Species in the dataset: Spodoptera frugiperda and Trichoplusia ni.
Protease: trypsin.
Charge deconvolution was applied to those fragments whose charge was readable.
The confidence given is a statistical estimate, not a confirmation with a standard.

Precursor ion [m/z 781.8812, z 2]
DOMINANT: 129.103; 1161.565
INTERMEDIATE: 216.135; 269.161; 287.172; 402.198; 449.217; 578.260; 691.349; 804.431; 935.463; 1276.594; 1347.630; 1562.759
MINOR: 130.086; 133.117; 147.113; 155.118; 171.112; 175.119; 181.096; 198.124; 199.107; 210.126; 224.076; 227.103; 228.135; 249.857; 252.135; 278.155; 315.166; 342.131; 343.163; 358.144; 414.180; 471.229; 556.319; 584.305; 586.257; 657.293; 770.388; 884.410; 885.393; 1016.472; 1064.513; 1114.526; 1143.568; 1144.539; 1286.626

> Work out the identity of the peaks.
y1 147.113 | y2 278.155 | y4 449.217 | y5 578.260 | y6 691.349 | y7 804.431 | y8 935.463 | y9 1064.513 | y10 1161.565 | y11 1276.594 | y12 1347.630 | b2 216.135 | b3 287.172 | b4 402.198 | y1-H2O 129.103 | y1-NH3 130.086 | y10-NH3 1144.539 | b2-H2O 198.124 | b2-NH3 199.107 | b3-H2O 269.161 | precursor 1562.759 | int. PE 227.103 | int. KAD 315.166 | int. DPE 342.131 | int. PEM 358.144 | int. PEML 471.229

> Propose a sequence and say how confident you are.
SKADPEMLLEGNMK - 0.99

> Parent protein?
Guanine nucleotide-binding protein-like 3 homolog (LOC113502427, A0A7E5WGH2, Trichoplusia ni), residues 513 to 526.

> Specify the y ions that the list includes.
y1, y2, y4, y5, y6, y7, y8, y9, y10, y11 and y12.

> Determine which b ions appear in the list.
b2, b3 and b4.